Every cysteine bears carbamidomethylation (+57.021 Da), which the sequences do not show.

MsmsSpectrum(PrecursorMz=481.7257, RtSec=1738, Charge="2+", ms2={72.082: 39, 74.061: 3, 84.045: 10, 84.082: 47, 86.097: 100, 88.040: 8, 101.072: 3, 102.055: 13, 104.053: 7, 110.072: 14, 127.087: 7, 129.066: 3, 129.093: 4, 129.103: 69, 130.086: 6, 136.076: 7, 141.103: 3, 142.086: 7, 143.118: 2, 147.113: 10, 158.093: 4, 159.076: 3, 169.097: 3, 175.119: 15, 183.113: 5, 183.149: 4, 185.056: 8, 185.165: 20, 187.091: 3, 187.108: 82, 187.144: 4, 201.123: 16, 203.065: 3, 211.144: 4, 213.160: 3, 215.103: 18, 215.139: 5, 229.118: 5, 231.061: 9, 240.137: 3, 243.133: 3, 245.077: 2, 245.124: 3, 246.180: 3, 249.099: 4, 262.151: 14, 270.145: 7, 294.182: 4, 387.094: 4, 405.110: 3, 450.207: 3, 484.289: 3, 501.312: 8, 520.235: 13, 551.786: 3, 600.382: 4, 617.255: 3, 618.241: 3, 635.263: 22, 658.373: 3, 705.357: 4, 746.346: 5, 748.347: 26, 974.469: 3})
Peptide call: DVLDEESR - 0.99
Intensity explained: 58%
Bond coverage: 5 of 7
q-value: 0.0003
Measured neutral mass: 961.437 Da
Order not shown by the fragments: D1-V2
Ions assigned: 175.119 is y1, 262.151 is y2, 520.235 is y4, 635.263 is y5, 748.347 is y6, 215.103 is b2, 158.093 is y1-NH3, 245.124 is y2-NH3, 617.255 is y5-H2O, 618.241 is y5-NH3, 88.040 is a1, 187.108 is a2, 185.165 is internal VL-CO, 201.123 is internal LD-CO, 213.160 is internal VL, 229.118 is internal LD, 245.077 is internal DE, 72.082 is imm(V), 84.045 is imm(E-H2O), 86.097 is imm(L/I), 102.055 is imm(E)

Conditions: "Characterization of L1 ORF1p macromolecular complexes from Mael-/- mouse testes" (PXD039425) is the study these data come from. This sample is of Mus musculus origin. The sample: strain: C57BL/6; material: testis extract; genotype: Mael knockout; time: 3 months of age; treatment: anti-ORF1p immunoprecipitation; rnase treatment: none. Peptides were produced with trypsin as the protease. MS instrument: Q Exactive | fragmentation: HCD.